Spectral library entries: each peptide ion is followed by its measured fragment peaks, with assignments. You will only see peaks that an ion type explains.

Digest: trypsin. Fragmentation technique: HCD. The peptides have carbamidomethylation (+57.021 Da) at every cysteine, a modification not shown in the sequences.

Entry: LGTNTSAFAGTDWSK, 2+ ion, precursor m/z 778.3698
(147.112, 10)(y1) (171.113, 13)(b2) (216.098, 19)(int(TN)) (234.145, 17)(y2) (420.224, 25)(y3)
(693.323, 71)(y6) (764.354, 92)(y7) (911.424, 100)(y8) (982.462, 94)(y9) (1069.501, 68)(y10)
(1170.535, 46)(y11)
Reliability: secure

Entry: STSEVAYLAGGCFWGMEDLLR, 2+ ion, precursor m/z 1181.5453
(171.076, 3)(b2-18) (175.119, 13)(y1) (189.087, 7)(b2) (199.071, 2)(int(SE-18)) (217.082, 10)(int(SE))
(235.108, 6)(int(AY)) (258.109, 8)(b3-18) (298.141, 3)(int(SEV-18)) (316.151, 12)(int(SEV)) (334.178, 3)(int(VAY))
(348.192, 6)(int(AYL)) (387.147, 12)(b4-18) (401.286, 22)(y3) (405.163, 13)(b4) (486.221, 10)(b5-18)
(504.233, 8)(b5) (516.312, 11)(y4) (557.257, 16)(b6-18) (575.266, 12)(b6) (720.322, 4)(b7-18)
(738.334, 7)(b7) (776.398, 6)(y6) (815.400, 2)(y7-18) (833.419, 33)(y7) (1019.490, 20)(y8)
(1166.569, 11)(y9) (1326.600, 12)(y10) (1383.627, 24)(y11) (1440.641, 100)(y12) (1511.675, 82)(y13)
(1512.681, 84)(y13 M+1) (1624.762, 48)(y14) (1787.825, 26)(y15) (1788.822, 36)(y15 M+1) (1858.853, 23)(y16)
Reliability: secure

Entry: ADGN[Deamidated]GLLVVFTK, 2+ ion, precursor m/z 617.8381
(147.113, 28)(y1) (159.077, 44)(a2) (171.113, 8)(int(GL)) (173.056, 14)(int(DG)) (185.165, 10)(int(LV-28))
(187.071, 73)(b2) (213.159, 15)(int(LV)) (221.128, 4)(int(FT-28)) (230.077, 13)(int(GN[Deamidated]G)) (230.150, 12)(y2-18)
(244.093, 22)(b3) (247.144, 8)(int(VF)) (248.161, 45)(y2) (249.124, 9)(int(FT)) (284.198, 18)(int(GLL))
(286.140, 8)(int(N[Deamidated]GL)) (288.083, 14)(int(DGN[Deamidated])) (312.229, 13)(int(LVV)) (341.110, 9)(b4-18) (345.105, 9)(int(DGN[Deamidated]G))
(348.193, 5)(int(VFT)) (359.119, 12)(b4) (377.219, 9)(y3-18) (383.265, 13)(int(GLLV)) (395.229, 87)(y3)
(398.133, 13)(b5-18) (399.227, 7)(int(N[Deamidated]GLL)) (494.298, 68)(y4) (501.231, 9)(a6) (511.216, 12)(b6-18)
(529.226, 8)(b6) (593.365, 61)(y5) (624.305, 5)(b7-18) (706.450, 100)(y6) (819.539, 15)(y7)
(876.556, 47)(y8) (991.586, 13)(y9) (1048.603, 40)(y10) (1163.640, 7)(y11)
Reliability: secure